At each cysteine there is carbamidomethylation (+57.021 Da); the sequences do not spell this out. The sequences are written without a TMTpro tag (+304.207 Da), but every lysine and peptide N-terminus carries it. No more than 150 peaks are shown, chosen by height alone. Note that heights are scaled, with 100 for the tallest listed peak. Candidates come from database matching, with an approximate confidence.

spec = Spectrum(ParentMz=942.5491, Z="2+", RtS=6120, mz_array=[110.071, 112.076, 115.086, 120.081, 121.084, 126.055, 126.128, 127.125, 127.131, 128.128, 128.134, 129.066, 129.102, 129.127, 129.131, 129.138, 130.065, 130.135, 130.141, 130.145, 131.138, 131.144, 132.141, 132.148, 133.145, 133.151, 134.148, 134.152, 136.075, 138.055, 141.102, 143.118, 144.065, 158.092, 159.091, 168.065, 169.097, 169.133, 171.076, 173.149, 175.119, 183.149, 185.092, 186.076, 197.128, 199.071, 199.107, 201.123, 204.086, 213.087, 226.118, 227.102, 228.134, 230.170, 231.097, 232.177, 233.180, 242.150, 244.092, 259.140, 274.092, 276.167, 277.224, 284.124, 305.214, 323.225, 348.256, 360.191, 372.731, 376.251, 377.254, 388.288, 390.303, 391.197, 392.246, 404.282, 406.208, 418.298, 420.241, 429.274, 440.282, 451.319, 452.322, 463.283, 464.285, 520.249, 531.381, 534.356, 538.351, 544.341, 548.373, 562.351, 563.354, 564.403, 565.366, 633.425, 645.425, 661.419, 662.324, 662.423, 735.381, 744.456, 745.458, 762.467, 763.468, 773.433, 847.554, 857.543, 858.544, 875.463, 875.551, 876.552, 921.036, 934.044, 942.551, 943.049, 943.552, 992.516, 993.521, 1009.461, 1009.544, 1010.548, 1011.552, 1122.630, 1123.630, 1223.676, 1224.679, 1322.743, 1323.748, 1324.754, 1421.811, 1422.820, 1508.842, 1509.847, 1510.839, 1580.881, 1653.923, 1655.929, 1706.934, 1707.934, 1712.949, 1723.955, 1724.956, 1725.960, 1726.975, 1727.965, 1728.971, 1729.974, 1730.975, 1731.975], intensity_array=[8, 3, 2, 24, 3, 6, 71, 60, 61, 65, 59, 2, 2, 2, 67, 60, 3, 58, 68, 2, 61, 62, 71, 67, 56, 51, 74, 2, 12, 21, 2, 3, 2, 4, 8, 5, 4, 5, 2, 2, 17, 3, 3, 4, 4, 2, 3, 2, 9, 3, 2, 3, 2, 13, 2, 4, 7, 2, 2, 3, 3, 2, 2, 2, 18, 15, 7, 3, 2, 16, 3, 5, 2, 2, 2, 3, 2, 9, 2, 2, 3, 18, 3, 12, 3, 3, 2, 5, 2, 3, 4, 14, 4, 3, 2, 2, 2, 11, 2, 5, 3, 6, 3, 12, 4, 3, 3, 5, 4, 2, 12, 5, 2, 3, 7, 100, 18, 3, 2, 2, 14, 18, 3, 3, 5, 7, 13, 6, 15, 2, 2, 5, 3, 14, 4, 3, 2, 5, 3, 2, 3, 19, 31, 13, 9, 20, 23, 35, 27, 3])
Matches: {"ASVVTLPVYLNFTR": "99%"}
Mass error: -0.3 ppm
Protein match: Cytoplasmic dynein 1 heavy chain 1 (DYNC1H1, Q14204)
Species: Homo sapiens
Precursor neutral mass: 1883.084 Da
Assigned peaks: imm F 120.081, imm F isotope 121.084, reporter ion 126.128, reporter ion 127.125, reporter ion 127.131, reporter ion 128.128, reporter ion 128.134, reporter ion 129.127, reporter ion 129.131, reporter ion 129.138, reporter ion 130.135, reporter ion 130.141, reporter ion 130.145, reporter ion 131.138, reporter ion 131.144, reporter ion 132.141, reporter ion 132.148, reporter ion 133.145, reporter ion 133.151, reporter ion 134.148, reporter ion 134.152, imm Y 136.075, y1-NH3 158.092, y1 175.119, y2-NH3 259.140, y2 276.167, tag ion 305.214, a1 348.256, PVY internal 360.191, b1 376.251, b1 isotope 377.254, YLN internal 391.197, y3-NH3 406.208, b2 463.283, b2 isotope 464.285, y4-NH3 520.249, a3 534.356, b3-H2O 544.341, b3 562.351, b3 isotope 563.354, a4 633.425, b4 661.419, b4 isotope 662.423, b5-H2O 744.456, b5-H2O isotope 745.458, b5 762.467, b5 isotope 763.468, a6 847.554, b6-H2O 857.543, b6-H2O isotope 858.544, b6 875.551, b6 isotope 876.552, precursor^2+ 942.551, y8-NH3 992.516, y8-NH3 isotope 993.521, y8 1009.544, y8 isotope 1010.548, y8 2nd isotope 1011.552, y9 1122.630, y10 1223.676, y11 1322.743, y12 1421.811, y13 1508.842

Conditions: Derived from Homo sapiens. Cleaved with trypsin. The spectra come from Orbitrap Exploris 480, and fragmentation was by HCD.